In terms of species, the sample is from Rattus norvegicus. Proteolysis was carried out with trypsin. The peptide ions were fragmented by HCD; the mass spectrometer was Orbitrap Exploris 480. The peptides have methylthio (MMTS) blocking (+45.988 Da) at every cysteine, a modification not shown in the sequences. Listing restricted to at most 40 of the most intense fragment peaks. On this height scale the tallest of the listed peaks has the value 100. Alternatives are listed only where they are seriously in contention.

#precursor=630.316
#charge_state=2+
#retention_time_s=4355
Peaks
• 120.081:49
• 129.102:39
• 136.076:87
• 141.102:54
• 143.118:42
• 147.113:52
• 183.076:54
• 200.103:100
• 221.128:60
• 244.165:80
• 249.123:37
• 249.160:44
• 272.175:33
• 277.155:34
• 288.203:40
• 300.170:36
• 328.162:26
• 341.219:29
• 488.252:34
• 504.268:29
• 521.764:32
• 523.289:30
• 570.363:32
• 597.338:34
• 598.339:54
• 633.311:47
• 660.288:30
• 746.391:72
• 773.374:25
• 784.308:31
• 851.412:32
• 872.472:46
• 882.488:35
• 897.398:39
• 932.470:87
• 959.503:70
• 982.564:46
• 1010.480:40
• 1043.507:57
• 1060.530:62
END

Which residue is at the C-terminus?
Lysine [K].

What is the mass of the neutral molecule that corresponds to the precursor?
A neutral mass of 1258.617 Da follows from (m/z − 1.00728) × 2.

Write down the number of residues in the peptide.
10 residues.

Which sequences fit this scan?
  AQQWLEDLEK (prob. 99%)

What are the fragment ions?
| m/z | ion |
|---|---|
| 129.102 | y1-18 |
| 147.113 | y1 |
| 183.076 | b2-17 |
| 200.103 | b2 |
| 300.170 | a3 |
| 328.162 | b3 |
| 504.268 | y4 |
| 521.764 | y8-18^2 |
| 633.311 | y5 |
| 746.391 | y6 |
| 932.470 | y7 |
| 1043.507 | y8-17 |
| 1060.530 | y8 |

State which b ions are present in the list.
b2 and b3.